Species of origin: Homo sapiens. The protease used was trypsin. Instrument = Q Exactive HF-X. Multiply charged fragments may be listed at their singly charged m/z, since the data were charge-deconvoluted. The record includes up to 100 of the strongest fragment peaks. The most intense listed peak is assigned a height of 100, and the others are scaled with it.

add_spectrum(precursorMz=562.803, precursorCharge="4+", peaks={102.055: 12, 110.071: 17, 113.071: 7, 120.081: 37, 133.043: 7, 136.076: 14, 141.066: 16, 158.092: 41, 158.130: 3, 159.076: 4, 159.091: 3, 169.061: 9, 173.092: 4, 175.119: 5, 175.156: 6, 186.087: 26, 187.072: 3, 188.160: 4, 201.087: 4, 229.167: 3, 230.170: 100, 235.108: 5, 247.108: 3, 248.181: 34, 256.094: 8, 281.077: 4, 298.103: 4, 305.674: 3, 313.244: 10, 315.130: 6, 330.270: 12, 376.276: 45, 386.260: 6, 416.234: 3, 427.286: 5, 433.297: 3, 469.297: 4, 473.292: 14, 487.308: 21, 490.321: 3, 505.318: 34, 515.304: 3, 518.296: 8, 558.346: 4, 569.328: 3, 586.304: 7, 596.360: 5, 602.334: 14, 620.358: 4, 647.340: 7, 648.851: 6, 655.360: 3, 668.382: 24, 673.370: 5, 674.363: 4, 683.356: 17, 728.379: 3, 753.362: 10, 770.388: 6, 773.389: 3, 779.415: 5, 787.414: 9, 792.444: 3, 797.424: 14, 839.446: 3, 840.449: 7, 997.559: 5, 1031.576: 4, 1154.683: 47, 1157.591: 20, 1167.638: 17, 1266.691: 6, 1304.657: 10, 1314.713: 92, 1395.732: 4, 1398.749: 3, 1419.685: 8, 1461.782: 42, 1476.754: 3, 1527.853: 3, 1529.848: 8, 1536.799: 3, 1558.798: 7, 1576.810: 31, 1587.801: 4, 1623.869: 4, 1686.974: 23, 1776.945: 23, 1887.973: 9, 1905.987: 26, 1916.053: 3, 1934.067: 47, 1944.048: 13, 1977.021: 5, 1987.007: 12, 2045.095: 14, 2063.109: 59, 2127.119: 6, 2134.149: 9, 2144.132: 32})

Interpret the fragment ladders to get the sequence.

The neutral mass is 2247.183 Da for the 4+ precursor at m/z 562.803.

y ladder, read from the C-terminal end, beginning with water plus a proton (19.018):
y1 376.276: +357.258 = K(+229.16)
y2 505.318: +129.042 = E
y3 668.382: +163.064 = Y
y4 797.424: +129.042 = E
y5 1154.683: +357.259 = K(+229.16)
y6 1314.713: +160.030 = C(+57.02)
y7 1461.782: +147.069 = F
y8 1576.810: +115.028 = D
y9 1934.067: +357.257 = K(+229.16)
y10 2063.109: +129.042 = E
y11 2134.149: +71.040 = A
Remaining mass between the last y ion and MH+: 114.04 = N

For the b series, read from the N-terminus and start from a proton (1.007):
b2 186.087: +185.080 = perhaps A + N, or G + Q (order unknown)
b3 315.130: +129.043 = E
b5 787.414: +472.284 = perhaps D + K(+229.16) (order unknown)

The matching sequence is NAEK[TMT6plex]DFC[Carbamidomethyl]K[TMT6plex]EYEK[TMT6plex], which has a calculated mass of 2247.181 Da.

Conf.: 99%
Assignments: y1 (376.276), y2 (505.318), y3 (668.382), y4 (797.424), y5 (1154.683), y6 (1314.713), y7 (1461.782), y8 (1576.810), y9 (1934.067), y10 (2063.109), y11 (2134.149), b2 (186.087), b3 (315.130), b5 (787.414), y2-18 (487.308), y4-18 (779.415), y5-17^2 (569.328), y6-18^2 (648.851), y8-18 (1558.798), y9-18 (1916.053), y10-18 (2045.095), b2-17 (169.061), b3-17 (298.103), b4-17 (655.360), b5-17 (770.388), a2 (158.092), internal-AE-28 (173.092), internal-AE (201.087), internal-K[TMT6plex]D (473.292), internal-C[Carbamidomethyl]K[TMT6plex] (518.296), internal-AEK[TMT6plex] (558.346), internal-EK[TMT6plex]D (602.334), internal-K[TMT6plex]DF (620.358), internal-C[Carbamidomethyl]K[TMT6plex]E (647.340), internal-AEK[TMT6plex]D (673.370), immonium E (102.055), immonium F (120.081), immonium C(cam) (133.043), immonium Y (136.076), tag ion (230.170)